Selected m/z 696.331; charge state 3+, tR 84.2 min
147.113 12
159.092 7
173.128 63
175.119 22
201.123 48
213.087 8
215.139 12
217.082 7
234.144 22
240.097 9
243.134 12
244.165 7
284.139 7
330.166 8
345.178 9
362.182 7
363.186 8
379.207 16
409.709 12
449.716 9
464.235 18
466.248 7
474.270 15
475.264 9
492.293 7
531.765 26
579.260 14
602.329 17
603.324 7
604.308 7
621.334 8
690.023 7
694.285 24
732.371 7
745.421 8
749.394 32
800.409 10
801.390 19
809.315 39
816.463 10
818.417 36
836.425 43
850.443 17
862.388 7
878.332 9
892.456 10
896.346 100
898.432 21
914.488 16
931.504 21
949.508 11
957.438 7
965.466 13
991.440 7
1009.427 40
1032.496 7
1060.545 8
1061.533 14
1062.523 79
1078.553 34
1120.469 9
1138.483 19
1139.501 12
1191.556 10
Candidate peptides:
  QLHIEGASLELSDDDTESK	99%
Modified residues: none
Molecular formula: C86H139N23O37
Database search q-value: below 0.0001
Residues whose order the peaks leave open: Q1-H3, G6-A7
Interpreted peaks:
147.113: y1
234.144: y2
363.186: y3
464.235: y4
579.260: y5
694.285: y6
809.315: y7
896.346: y8
1009.427: y9
1138.483: y10
379.207: b3
492.293: b4
621.334: b5
749.394: b7
836.425: b8
949.508: b9
1078.553: b10
345.178: y3-H2O
878.332: y8-H2O
1120.469: y10-H2O
362.182: b3-NH3
603.324: b5-H2O
604.308: b5-NH3
732.371: b7-NH3
818.417: b8-H2O
409.709: b8-H2O 2+
931.504: b9-H2O
466.248: b9-H2O 2+
1060.545: b10-H2O
1061.533: b10-NH3
173.128: internal SL-CO
201.123: internal SL
215.139: internal IE-CO
217.082: internal DT
243.134: internal IE
330.166: internal SLE

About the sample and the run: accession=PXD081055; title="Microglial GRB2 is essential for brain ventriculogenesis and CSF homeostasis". Origin (species): Mus musculus. Experimental condition: material: whole brain; genotype: wild type (Grb2 fl/fl control). Protease: trypsin. Data were collected with HCD fragmentation on Q Exactive Plus.